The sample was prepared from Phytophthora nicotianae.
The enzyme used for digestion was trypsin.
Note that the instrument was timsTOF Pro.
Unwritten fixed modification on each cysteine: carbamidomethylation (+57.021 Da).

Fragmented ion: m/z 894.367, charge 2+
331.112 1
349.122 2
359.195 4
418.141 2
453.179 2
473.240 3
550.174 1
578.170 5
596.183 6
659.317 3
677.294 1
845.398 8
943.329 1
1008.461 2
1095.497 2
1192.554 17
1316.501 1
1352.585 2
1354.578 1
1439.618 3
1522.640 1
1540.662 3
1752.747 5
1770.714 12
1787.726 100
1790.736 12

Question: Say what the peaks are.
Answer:
y3 +PDK 359.195
y4 +N 473.240
y5 +W 659.317
y6 +W 845.398
y7 +Y 1008.461
y8 +S 1095.497
y9 +P 1192.554
y10 +C 1352.585
y11 +S 1439.618
y12 +T 1540.662
b3 +CST 349.122
b5 +SC 596.183
b8 +PSY 943.329
y12-H2O 1522.640
b3-H2O 331.112
b4-H2O 418.141
b5-H2O 578.170
precursor 1787.726

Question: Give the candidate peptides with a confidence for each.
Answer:
#1 CSTSCPSYWWNPDK (0.99)

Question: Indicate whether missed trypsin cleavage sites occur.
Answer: No site was missed.

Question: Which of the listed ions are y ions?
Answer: y3, y4, y5, y6, y7, y8, y9, y10, y11 and y12.

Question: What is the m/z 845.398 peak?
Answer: The ion y6 accounts for m/z 845.398: the last 6 residues (WWNPDK), charge 1+.